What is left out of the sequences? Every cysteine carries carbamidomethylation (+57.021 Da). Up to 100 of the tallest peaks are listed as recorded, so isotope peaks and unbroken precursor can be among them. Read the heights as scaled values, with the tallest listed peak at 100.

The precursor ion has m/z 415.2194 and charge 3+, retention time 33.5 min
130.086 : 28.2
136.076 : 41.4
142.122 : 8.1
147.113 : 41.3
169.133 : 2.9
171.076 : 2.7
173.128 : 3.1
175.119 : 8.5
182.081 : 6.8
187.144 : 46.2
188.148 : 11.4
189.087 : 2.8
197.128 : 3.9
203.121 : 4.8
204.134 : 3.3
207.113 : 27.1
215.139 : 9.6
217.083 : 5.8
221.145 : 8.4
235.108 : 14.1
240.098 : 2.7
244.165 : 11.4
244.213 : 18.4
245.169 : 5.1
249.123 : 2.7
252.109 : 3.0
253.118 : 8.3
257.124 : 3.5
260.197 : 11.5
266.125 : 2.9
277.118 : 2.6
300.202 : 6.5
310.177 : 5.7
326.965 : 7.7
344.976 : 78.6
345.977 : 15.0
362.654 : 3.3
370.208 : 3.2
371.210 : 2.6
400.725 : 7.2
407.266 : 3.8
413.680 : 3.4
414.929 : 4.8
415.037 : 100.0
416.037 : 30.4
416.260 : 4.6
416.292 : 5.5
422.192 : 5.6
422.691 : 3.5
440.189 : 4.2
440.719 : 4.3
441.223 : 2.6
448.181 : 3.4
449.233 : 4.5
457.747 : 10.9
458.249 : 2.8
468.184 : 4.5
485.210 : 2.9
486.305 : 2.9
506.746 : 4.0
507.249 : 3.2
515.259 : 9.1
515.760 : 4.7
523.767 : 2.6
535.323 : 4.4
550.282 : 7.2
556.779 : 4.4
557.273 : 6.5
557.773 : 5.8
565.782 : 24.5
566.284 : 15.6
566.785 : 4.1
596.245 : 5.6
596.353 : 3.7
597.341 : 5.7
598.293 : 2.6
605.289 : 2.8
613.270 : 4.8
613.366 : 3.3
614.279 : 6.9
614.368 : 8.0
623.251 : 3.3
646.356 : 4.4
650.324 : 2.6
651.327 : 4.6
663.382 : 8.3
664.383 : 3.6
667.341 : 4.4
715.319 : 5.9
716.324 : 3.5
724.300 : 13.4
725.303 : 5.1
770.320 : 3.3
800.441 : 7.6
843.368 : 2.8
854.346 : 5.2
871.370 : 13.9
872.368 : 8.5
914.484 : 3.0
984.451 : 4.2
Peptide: ITDNHQQFIK
Confidence in the match: confident, 99%
Modifications: none
Calculated mass: 1242.6357 Da
Error: +0.6 ppm
Intensity explained: 33%
Bond coverage: 9 of 9
Protein match: Rhodanese domain-containing protein (EHI_181530, C4M8R5)
Neutral mass: 1242.636 Da
Residues the ladder does not order: none
Peak identities: y1-NH3 (130.086) | y1 (147.113) | a2 (187.144) | a2 iso1 (188.148) | b2-H2O (197.128) | y3^2+ (204.134) | b2 (215.139) | y2 (260.197) | y6^2+ (400.725) | y3 (407.266) | y7-NH3^2+ (449.233) | y7^2+ (457.747) | y7^2+ iso1 (458.249) | TDNH internal (468.184) | y8-NH3^2+ (506.746) | y8-NH3^2+ iso1 (507.249) | y8^2+ (515.259) | y8^2+ iso1 (515.760) | y4 (535.323) | y9-H2O^2+ (556.779) | y9-NH3^2+ (557.273) | y9-NH3^2+ iso1 (557.773) | y9^2+ (565.782) | y9^2+ iso1 (566.284) | y9^2+ iso2 (566.785) | y5-NH3 (646.356) | y5 (663.382) | y5 iso1 (664.383) | y6 (800.441) | y7 (914.484) | b8 (984.451)

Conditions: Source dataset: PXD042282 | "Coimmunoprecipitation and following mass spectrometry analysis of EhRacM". The sample derives from Entamoeba histolytica HM-1:IMSS. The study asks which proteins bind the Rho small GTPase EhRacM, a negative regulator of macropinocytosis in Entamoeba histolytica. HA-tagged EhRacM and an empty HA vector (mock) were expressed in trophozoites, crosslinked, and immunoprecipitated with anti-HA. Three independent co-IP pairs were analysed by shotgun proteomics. Sample conditions: strain: HM-1:IMSS; material: trophozoites; genotype: HA-EhRacM overexpression; treatment: DSP crosslinking; medium: BIS medium; extract: anti-HA co-immunoprecipitation eluate. Digestion protease: trypsin. Instrument for these spectra: Orbitrap Fusion Lumos.